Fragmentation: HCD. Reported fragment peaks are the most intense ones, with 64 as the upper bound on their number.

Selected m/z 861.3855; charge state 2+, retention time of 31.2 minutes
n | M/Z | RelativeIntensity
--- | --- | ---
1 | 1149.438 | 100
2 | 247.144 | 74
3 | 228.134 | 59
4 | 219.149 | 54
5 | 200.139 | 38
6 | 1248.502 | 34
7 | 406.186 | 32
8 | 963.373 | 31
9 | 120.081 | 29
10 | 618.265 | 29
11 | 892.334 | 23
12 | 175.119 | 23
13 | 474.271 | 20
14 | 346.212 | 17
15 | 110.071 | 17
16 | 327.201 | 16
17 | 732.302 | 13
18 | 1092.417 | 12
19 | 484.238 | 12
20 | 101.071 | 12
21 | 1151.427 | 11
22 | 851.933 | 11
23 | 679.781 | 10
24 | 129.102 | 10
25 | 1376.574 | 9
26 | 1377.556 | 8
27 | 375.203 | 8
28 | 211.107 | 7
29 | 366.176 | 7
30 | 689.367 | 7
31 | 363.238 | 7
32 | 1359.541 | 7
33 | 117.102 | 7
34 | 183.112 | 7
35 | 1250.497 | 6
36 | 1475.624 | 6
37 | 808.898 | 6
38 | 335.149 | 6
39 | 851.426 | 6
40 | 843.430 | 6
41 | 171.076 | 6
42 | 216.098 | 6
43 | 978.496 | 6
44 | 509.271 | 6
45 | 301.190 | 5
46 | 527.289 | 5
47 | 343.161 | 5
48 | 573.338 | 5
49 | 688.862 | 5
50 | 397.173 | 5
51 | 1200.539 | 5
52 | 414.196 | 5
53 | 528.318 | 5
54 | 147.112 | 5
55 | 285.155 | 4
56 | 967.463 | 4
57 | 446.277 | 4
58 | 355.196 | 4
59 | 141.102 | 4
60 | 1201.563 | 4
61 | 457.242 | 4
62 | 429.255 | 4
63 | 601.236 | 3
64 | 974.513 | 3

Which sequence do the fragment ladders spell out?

For the precursor at m/z 861.3855 in charge state 2+, the neutral mass is 1720.756 Da.

y ladder, read from the C-terminal end, beginning with water plus a proton (19.018):
y1 175.119: +156.101 = R
y2 335.149: +160.030 = C(+57.02)
y3 406.186: +71.037 = A
y5 618.265: +212.079 = a gap consistent with D + P
y6 732.302: +114.037 = N
y7 892.334: +160.032 = C(+57.02)
y8 963.373: +71.039 = A
y9 1092.417: +129.044 = E
y10 1149.438: +57.021 = G
y11 1248.502: +99.064 = V
y12 1376.574: +128.072 = Q
y13 1475.624: +99.050 = V
Taking the last y ion from MH+ leaves 246.14 = a gap consistent with F + V

The b ladder begins at 1.007 (a proton) and is read from the N-terminus:
b2 247.144: +246.137 = a gap consistent with F + V
b3 346.212: +99.068 = V
b4 474.271: +128.059 = Q
b5 573.338: +99.067 = V
b? 1201.563: +628.225 = a stretch that the mass alone does not identify

Across the two ladders, b 1201.563 to the complement of y 618.265: 97.06 = P
Across the two ladders, b 1201.563 to the complement of y 406.186: 115.02 = maybe D

That gives [gap 246.137]VQVGEAC[Carbamidomethyl]NP[gap 115.02]AC[Carbamidomethyl]R; these steps do not settle the rest.

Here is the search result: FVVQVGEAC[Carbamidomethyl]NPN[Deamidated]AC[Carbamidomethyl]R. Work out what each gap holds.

246.137: FV, 246.137 by calculation
115.02: N[Deamidated], 115.027 by calculation
Whole peptide: calculated 1720.766 Da, measured 1720.756.

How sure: confident, 99%
Peak annotations: 1149.438: y10 | 247.144: b2 | 228.134: int(VQ) | 219.149: a2 | 200.139: int(VQ-CO) | 1248.502: y11 | 406.186: y3 | 963.373: y8 | 120.081: immonium F | 618.265: y5 | 892.334: y7 | 175.119: y1 | 474.271: b4 | 346.212: b3 | 327.201: int(VVQ) | 732.302: y6 | 1092.417: y9 | 101.071: immonium Q | 679.781: y12-H2O^2 | 1376.574: y12 | 1359.541: y12-NH3 | 1475.624: y13 | 335.149: y2 | 573.338: b5 | 414.196: int(QVGE) | 285.155: int(QVG) | 446.277: a4 | 1201.563: b11 | 457.242: b4-NH3 | 601.236: y5-NH3